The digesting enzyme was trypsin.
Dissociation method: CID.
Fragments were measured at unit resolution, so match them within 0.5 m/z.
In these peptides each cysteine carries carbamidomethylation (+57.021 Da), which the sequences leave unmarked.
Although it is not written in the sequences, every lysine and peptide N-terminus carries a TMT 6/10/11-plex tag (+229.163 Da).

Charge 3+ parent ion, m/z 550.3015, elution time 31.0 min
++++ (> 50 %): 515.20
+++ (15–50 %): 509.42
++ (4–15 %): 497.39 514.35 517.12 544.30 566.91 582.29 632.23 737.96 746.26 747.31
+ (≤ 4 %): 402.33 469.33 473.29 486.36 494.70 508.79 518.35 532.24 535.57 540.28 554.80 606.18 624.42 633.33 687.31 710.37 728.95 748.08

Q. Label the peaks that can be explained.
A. 509.42 [y(7)++]; 566.91 [y(8)++ +D]; 624.42 [y(9)++ +D]; 402.33 [b(2) +GD]; 517.12 [b(3) +D]; 632.23 [b(4) +D]; 582.29 [b(7)++ +SSK]; 737.96 [b(10)++ +PIT]; 633.33 [b(4) M+1]

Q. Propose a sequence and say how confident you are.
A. GDDDSSKPITR
Confidence: 99%

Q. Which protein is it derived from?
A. GPALPP motifs-containing protein 1 (Gpalpp1, Q69ZC8), residues 184 to 194.